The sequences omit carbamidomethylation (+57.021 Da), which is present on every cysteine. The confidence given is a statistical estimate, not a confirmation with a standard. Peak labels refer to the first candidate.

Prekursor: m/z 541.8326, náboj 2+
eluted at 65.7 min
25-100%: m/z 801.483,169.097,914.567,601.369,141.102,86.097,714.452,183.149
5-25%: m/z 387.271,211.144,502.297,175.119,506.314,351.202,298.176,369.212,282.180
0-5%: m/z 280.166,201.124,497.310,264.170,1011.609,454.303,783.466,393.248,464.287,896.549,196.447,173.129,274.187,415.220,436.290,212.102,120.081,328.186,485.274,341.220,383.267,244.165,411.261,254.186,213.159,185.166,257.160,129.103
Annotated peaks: imm. L/I = 86.097, a2 = 141.102, b2 = 169.097, int LS-CO = 173.129, y1 = 175.119, int PL-CO = 183.149, int IV-CO = 185.166, int LS = 201.124, int PL = 211.144, int IV = 213.159, a3 = 254.186, y2-NH3 = 257.160, b3-H2O = 264.170, y2 = 274.187, int PLS-H2O = 280.166, b3 = 282.180, int PLS = 298.176, int IVD = 328.186, a4 = 341.220, b4-H2O = 351.202, b4 = 369.212, y3 = 387.271, int PLSI = 411.261, int SIVD = 415.220, b5-H2O = 464.287, y4-NH3 = 485.274, y9-H2O 2+ = 497.310, y4 = 502.297, y9 2+ = 506.314, y5 = 601.369, y6 = 714.452, y7-H2O = 783.466, y7 = 801.483, y8-H2O = 896.549, y8 = 914.567
Match: APLSIVDIVR, 99%
Modified residues: none
Elemental formula: C49H87N13O14
Mass error: +1.0 ppm
Share of listed intensity explained: 96%
Cleavages seen: 9 of 9
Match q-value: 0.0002
Protein's organism: Sordaria macrospora
Precursor neutral mass: 1081.651 Da
Specificity: one end was not made by the enzyme

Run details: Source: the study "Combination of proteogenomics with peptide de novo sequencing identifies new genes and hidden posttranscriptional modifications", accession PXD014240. The material is from Sordaria macrospora. Digested with trypsin.